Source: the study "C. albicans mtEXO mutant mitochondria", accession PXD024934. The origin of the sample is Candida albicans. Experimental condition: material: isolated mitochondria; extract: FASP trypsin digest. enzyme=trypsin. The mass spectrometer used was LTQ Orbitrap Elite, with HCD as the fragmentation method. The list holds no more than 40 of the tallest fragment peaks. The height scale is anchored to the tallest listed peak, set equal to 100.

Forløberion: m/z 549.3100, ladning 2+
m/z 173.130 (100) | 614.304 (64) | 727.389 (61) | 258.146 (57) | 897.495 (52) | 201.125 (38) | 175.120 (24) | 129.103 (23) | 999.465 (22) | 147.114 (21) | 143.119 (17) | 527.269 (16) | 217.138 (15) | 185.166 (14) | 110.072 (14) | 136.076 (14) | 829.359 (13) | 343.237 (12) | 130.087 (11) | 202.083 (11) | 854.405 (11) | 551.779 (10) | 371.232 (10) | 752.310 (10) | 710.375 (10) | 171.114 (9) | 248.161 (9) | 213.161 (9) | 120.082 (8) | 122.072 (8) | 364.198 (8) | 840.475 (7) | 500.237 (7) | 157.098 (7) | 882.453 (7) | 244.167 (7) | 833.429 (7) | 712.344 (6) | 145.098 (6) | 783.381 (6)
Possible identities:
- SLGLLSSQHR	0.99
PTMs: none; Elemental formula: C46H80N16O15; Mass error: +6.0 ppm; Matched intensity: 64%; Bond coverage: 6 of 9; Protein: Small ribosomal subunit protein bS18m (CAALFM_C104370CA, Q59KY7); Position in protein: 181-190; Organism: Candida albicans; Neutral mass: 1096.605 Da; Residues whose order the peaks leave open: S1-L2, S7-H9
Peak identities: 110.07 [imm(H)], 143.12 [int. LG-28], 171.11 [int. LG], 173.13 [a2], 175.12 [y1], 201.13 [b2], 258.15 [b3], 343.24 [a4], 364.20 [y6(2+)], 371.23 [b4], 527.27 [y4], 614.30 [y5], 727.39 [y6], 840.48 [y7], 897.50 [y8]